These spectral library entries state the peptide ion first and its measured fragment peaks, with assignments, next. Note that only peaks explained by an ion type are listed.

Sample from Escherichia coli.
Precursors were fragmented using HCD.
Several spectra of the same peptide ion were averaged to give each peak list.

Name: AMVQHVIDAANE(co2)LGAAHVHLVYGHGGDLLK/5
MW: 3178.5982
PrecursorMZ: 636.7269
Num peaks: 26
370.210 213 y7 2+
373.284 164 y3
379.206 165 AAHV internal
447.732 111 b8 2+
480.255 148 y9 2+
521.279 243 y10-NH3 2+
581.986 579 y17 3+
582.319 691 y17 3+ isotope
602.363 265 y6
619.679 344 y18 3+
654.860 122 y12 2+
666.351 247 b6
762.392 139 b7-NH3
772.924 160 y14 2+
796.431 253 y8
799.436 272 y15-H2O 2+
808.439 178 y15 2+
843.959 116 y16 2+
872.476 999 y17 2+
894.452 219 b8
929.018 438 y18 2+
959.500 474 y9
965.495 177 b9
1058.579 325 y10
1171.656 168 y11
1308.713 249 y12
Conf.: secure

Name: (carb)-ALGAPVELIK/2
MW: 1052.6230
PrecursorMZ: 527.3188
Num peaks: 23
84.045 67 immonium E-H2O
84.082 45 immonium K-NH3
86.097 999 immonium L/I
87.056 96 a1
102.055 50 immonium E
115.051 105 b1
129.103 50 y1-H2O
147.112 64 y1
200.140 50 a2
226.119 80 GAP internal
228.135 168 b2
242.149 70 LGA internal
260.199 27 y2
285.157 235 b3
326.172 89 PVE internal
349.726 43 y6 2+
373.283 34 y3
385.246 80 y7 2+
439.256 99 PVEL internal
502.330 25 y4
698.447 212 y6
769.483 30 y7
826.505 170 y8
Conf.: secure

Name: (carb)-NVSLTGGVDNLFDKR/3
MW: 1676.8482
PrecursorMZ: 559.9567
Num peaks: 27
120.082 903 immonium F
130.062 98 a1
158.057 999 b1
175.122 257 y1
214.120 86 GGV internal
216.100 142 TGG internal
229.131 86 a2
257.126 254 b2
303.216 646 y2
326.148 197 b3-H2O
327.134 69 b3-NH3
418.244 83 y3
454.240 63 y7 2+
532.285 101 y9 2+
565.314 176 y4
611.320 547 y11 2+
667.862 150 y12 2+
678.400 101 y5
702.375 76 y13-H2O 2+
711.378 253 y13 2+
792.440 237 y6
890.442 88 y7-NH3
907.469 371 y7
1006.538 69 y8
1063.562 108 y9
1120.582 282 y10
1221.631 200 y11
Conf.: secure

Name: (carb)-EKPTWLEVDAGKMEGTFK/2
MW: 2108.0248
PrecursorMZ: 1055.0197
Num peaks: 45
147.114 52 y1
159.093 74 immonium W
173.057 29 b1
199.109 46 PT internal
284.126 32 b2-NH3
294.183 101 y2
301.152 60 b2
367.178 102 PTW-H2O internal
385.190 156 PTW internal
395.231 36 y3
429.215 48 WLE internal
452.254 205 y4
498.274 102 PTWL internal
499.257 61 b4
513.286 45 KPTW internal
581.297 119 y5
627.318 118 PTWLE internal
685.333 86 b5
712.338 152 y6
726.385 73 PTWLEV internal
781.398 42 b6-NH3
798.418 56 b6
805.898 100 y14 2+
840.430 76 y7
895.943 117 y16-H2O 2+
897.455 205 y8
904.953 999 y16 2+
951.473 47 y9-NH3
959.992 71 y17-H2O 2+
960.489 97 y17-NH3 2+
968.490 403 y9
1026.538 47 b8
1046.016 104 precursor-H2O 2+
1046.516 542 precursor-NH3 2+
1083.522 400 y10
1141.555 70 b9
1182.590 366 y11
1293.620 90 y12-H2O
1311.634 565 y12
1424.717 529 y13
1610.803 218 y14
1657.800 40 b14
1711.859 134 y15
1790.892 60 y16-H2O
1808.910 498 y16
Conf.: probable
Alternative assignments: EK(carb)PTWLEVDAGKMEGTFK, outside chance

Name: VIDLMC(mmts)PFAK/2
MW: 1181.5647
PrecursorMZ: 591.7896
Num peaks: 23
84.082 62 immonium K-NH3
86.097 999 immonium L/I
104.054 39 immonium M
120.082 169 immonium F
129.103 89 y1-H2O
130.087 34 y1-NH3
147.113 63 y1
185.166 627 a2
200.141 30 y2-H2O
201.124 75 y2-NH3
213.161 145 b2
218.151 52 y2
316.167 49 PFA internal
328.189 131 b3
329.187 21 b3 isotope
360.158 49 DLM internal
365.220 32 y3
462.274 236 y4
465.164 28 C(mmts)PFA internal
611.269 101 y5
742.308 95 y6
855.395 64 y7
970.424 245 y8
Conf.: secure